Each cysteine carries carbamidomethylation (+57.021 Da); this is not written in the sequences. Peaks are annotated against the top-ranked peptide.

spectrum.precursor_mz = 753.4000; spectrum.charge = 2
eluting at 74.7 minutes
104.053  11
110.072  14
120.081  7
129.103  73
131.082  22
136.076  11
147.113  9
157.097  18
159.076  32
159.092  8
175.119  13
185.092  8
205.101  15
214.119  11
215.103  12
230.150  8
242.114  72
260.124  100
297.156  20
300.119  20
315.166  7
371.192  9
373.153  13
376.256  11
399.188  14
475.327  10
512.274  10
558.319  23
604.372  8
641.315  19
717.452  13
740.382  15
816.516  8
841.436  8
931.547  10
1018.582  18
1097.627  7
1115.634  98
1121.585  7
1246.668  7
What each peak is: 260.12 [b3], 1115.63 [y10], 129.10 [y1-H2O], 242.11 [b3-H2O], 159.08 [b2], 558.32 [y10++], 131.08 [a2], 300.12 [internal PSD], 641.32 [internal PSDVLE], 157.10 [internal PS-CO], 1018.58 [y9], 399.19 [internal PSDV], 717.45 [y6], 373.15 [b4-H2O], 215.10 [internal DV], 376.26 [y3], 104.05 [imm(M)], 931.55 [y8], 512.27 [internal PSDVL], 475.33 [y4], 147.11 [y1], 816.52 [y7], 185.09 [internal PS], 604.37 [y5], 230.15 [internal TK], 1097.63 [y10-H2O], 1246.67 [y11]
ID: SATMPSDVLEVTKK 0.99
PTMs: none
Chemical formula: C64H112N16O23S
Mass error: +3.2 ppm
Intensity explained: 82%
Bonds covered: 11 of 13
Organism: Homo sapiens
Stretches of unproven order: S1-A2, T12-K13

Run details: The sample under study is from Homo sapiens. Precursors were fragmented using HCD.